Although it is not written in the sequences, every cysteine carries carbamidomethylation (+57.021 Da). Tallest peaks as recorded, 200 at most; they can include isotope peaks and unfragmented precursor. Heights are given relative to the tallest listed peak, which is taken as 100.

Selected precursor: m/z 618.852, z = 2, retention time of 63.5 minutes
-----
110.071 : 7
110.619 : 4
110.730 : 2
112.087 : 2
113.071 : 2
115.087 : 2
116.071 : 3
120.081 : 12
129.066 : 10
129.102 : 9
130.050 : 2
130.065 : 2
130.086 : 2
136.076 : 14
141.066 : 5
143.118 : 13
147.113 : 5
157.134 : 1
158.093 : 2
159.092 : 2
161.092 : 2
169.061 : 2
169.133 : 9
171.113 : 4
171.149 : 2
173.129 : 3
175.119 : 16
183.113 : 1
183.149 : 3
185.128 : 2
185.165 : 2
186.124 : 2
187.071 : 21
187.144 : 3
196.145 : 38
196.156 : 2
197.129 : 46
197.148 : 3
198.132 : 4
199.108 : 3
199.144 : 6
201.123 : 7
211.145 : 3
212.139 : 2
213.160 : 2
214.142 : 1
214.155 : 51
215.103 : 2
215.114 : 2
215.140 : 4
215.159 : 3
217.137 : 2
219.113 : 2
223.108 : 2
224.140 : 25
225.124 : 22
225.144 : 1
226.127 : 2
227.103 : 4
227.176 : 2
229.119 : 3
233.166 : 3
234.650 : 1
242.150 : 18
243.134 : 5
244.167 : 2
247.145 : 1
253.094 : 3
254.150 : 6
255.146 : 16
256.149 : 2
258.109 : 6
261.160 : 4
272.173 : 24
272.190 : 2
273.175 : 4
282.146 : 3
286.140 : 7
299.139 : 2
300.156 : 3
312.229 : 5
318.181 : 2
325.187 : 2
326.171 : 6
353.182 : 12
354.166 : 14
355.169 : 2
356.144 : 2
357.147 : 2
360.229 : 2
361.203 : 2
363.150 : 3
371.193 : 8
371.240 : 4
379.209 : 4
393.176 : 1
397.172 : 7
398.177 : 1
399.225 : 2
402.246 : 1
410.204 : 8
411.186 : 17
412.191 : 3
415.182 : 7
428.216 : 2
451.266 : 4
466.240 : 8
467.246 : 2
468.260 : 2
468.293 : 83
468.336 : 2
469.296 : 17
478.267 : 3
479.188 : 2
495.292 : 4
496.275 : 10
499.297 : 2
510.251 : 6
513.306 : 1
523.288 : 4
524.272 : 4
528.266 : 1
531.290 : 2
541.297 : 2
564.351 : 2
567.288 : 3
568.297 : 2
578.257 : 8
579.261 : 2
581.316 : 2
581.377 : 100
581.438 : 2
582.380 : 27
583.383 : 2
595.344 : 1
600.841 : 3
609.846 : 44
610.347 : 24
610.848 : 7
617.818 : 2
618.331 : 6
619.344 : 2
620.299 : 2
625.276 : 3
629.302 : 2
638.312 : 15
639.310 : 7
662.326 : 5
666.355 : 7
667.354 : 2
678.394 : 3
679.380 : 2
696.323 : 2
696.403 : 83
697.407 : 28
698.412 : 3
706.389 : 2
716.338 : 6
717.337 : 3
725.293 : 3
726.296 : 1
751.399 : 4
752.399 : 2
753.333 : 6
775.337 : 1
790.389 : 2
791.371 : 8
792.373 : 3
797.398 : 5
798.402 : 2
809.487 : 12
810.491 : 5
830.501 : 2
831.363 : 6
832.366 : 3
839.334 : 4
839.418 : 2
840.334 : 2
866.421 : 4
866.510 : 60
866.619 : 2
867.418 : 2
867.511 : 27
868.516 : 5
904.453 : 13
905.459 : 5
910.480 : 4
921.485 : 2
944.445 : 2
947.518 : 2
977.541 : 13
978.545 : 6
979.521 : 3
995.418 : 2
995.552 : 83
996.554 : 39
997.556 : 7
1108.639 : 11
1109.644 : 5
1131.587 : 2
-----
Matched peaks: 112.087: imm R-17; 143.118: internal GI-28; 158.093: y1-17; 169.061: internal EG-18; 169.133: internal PV-28; 171.113: internal GI; 175.119: y1; 183.149: internal LP-28; 187.071: internal EG; 197.129: internal PV; 198.132: internal PV+i; 201.123: internal ID-28; 211.145: internal LP; 214.155: a2; 215.140: internal LE-28; 224.140: b2-18; 225.124: b2-17; 225.144: b2-18+i; 226.127: b2-17+i; 229.119: internal ID; 242.150: b2; 243.134: internal LE; 255.146: y2-17; 256.149: y2-17+i; 272.173: y2; 273.175: y2+i; 282.146: internal LEG-18; 286.140: internal GID; 300.156: internal LEG; 326.171: internal DLP; 353.182: b3-18; 354.166: b3-17; 355.169: b3-17+i; 371.193: b3; 371.240: y3; 399.225: internal GIDL; 410.204: b4-18; 411.186: b4-17; 412.191: b4-17+i; 415.182: internal EGID; 428.216: b4; 451.266: y4-17; 468.293: y4; 469.296: y4+i; 513.306: a5; 523.288: b5-18; 524.272: b5-17; 541.297: b5; 564.351: y5-17; 581.377: y5; 582.380: y5+i; 583.383: y5+2i; 609.846: precursor-18^2; 610.347: precursor-18^2+i; 610.848: precursor-18^2+2i; 638.312: b6-18; 639.310: b6-18+i; 678.394: y6-18; 679.380: y6-17; 696.403: y6; 697.407: y6+i; 698.412: y6+2i; 751.399: b7-18; 752.399: b7-18+i; 809.487: y7; 810.491: y7+i; 866.510: y8; 867.511: y8+i; 868.516: y8+2i; 947.518: b9-18; 977.541: y9-18; 978.545: y9-18+i; 995.552: y9; 996.554: y9+i; 997.556: y9+2i; 1108.639: y10; 1109.644: y10+i
Suggested sequence: QLEGIDLPVPR, 99%
PTMs: none; Backbone bonds with an ion: 10 of 10; Observed mass: 1235.689 Da; Peptide ends: one end was not made by the enzyme; Stretches of unproven order: none

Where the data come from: The proteins underwent trypsin digestion. Fragmentation: HCD; instrument: Orbitrap Exploris 480.